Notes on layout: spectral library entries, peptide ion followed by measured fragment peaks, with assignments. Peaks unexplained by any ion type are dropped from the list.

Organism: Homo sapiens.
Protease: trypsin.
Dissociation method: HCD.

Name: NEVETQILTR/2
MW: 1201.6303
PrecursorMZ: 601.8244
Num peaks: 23
102.056 16 immonium E
175.119 15 y1
201.124 8 internal EV-CO
211.107 3 internal EV-H2O
216.098 54 a2
226.082 25 b2-H2O
227.065 4 b2-NH3
229.118 7 internal EV
230.114 4 internal TQ
244.093 80 b2
276.167 15 y2
325.151 4 b3-H2O
326.134 7 b3-NH3
343.161 28 b3
389.251 19 y3
502.335 17 y4
613.367 3 y5-NH3
630.394 17 y5
731.442 51 y6
842.474 14 y7-H2O
860.485 100 y7
941.542 5 y8-H2O
959.553 81 y8
Confidence in the match: 99%

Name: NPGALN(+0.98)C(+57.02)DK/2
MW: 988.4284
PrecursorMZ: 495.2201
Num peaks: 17
129.103 100 y1-H2O
130.087 39 y1-NH3
147.113 73 y1
155.082 14 internal PG
184.108 17 a2
195.077 25 b2-NH3
212.103 35 b2
226.119 20 internal PGA
252.098 15 b3-NH3
262.140 27 y2
422.170 38 y3
438.201 97 y8 2+
486.215 14 precursor-H2O 2+
537.198 97 y4
650.283 48 y5
721.318 39 y6
778.340 82 y7
Confidence in the match: 99%